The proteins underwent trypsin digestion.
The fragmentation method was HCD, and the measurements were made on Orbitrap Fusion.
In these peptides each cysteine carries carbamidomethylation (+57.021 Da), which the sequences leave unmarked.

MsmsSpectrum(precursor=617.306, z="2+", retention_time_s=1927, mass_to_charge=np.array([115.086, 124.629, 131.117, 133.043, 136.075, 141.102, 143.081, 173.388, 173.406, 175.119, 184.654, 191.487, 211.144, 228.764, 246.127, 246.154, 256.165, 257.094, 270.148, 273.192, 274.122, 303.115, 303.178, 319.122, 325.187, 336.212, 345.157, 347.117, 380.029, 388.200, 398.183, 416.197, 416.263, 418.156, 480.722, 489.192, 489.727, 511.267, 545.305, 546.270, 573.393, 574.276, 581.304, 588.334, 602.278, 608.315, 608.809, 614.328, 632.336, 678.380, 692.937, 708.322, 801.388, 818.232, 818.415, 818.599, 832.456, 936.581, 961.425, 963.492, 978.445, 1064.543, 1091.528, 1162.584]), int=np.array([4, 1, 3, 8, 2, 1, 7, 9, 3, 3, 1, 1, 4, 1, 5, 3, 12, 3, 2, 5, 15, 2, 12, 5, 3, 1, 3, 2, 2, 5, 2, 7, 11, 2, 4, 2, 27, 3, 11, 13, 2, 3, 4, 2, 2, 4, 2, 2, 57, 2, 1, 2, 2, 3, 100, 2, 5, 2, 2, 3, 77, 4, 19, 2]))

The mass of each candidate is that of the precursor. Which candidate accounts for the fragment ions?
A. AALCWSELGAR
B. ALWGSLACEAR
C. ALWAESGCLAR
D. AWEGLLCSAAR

Option A: AALCWSELGAR.

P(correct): 0.99
Fragment ions: y7 818.415, y8 978.445, y6 632.336, y8²⁺ 489.727, y9 1091.528, LC internal 274.122, y9²⁺ 546.270, b3 256.165, y3 303.178, y5 545.305, y4 416.263, imm(C(cam)) 133.043, b4 416.197, b2 143.081, LC-CO internal 246.127, a4 388.200, CW-CO internal 319.122, a2 115.086, y8-H2O²⁺ 480.722, y1 175.119, ALC internal 345.157, y2 246.154, CW internal 347.117, b4-H2O 398.183, y7-NH3 801.388, y6-H2O 614.328, y8-NH3 961.425, b5 602.278